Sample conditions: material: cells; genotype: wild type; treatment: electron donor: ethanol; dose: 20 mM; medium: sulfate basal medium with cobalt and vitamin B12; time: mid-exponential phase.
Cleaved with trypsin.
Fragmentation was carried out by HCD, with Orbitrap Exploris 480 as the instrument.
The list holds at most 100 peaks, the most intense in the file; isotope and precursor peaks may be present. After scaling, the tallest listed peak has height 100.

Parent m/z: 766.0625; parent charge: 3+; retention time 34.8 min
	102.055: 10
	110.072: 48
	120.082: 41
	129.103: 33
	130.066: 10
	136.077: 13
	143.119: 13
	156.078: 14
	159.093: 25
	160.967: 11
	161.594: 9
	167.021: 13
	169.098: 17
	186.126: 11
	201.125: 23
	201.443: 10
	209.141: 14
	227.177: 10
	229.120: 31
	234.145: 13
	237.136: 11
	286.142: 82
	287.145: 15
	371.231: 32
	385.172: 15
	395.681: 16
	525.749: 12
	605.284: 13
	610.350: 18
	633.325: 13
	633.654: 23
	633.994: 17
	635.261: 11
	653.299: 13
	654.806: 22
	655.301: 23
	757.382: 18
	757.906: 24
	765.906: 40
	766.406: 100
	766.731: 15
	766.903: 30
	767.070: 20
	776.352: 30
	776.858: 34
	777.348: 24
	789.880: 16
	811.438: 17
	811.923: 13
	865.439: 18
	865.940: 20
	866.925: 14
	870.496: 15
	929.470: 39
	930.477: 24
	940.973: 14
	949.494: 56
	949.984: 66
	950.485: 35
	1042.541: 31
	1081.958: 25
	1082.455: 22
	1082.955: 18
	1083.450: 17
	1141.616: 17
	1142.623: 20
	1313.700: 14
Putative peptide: VEGLPASEAETAVLGFDHAAVGR (good)
Mods: none
Calculated mass: 2295.1495 Da
Explained intensity: 36%
Cleavages seen: 10 of 22
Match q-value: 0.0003
Protein: Histidine kinase (C3Y92_18745, A0A4P6HPE6)
Residues: 301-323
Observed mass: 2295.166 Da
Residues the ladder does not order: V1-E2, P5-A6, S7-E8, A9-E10, T11-A12, G15-D17, H18-R23
Peak identities: 102.055 is immonium E | 110.072 is immonium H | 120.082 is immonium F | 201.125 is a2 | 229.120 is b2 | 286.142 is b3 | 287.145 is b3 iso1 | 385.172 is PASE internal | 610.350 is y6 | 757.382 is y15^2+ | 865.439 is y17^2+ | 865.940 is y17^2+ iso1 | 929.470 is y9 | 930.477 is y9 iso1 | 940.973 is y19-NH3^2+ | 949.494 is y19^2+ | 1042.541 is y10 | 1141.616 is y11 | 1142.623 is y11 iso1 | 1313.700 is y13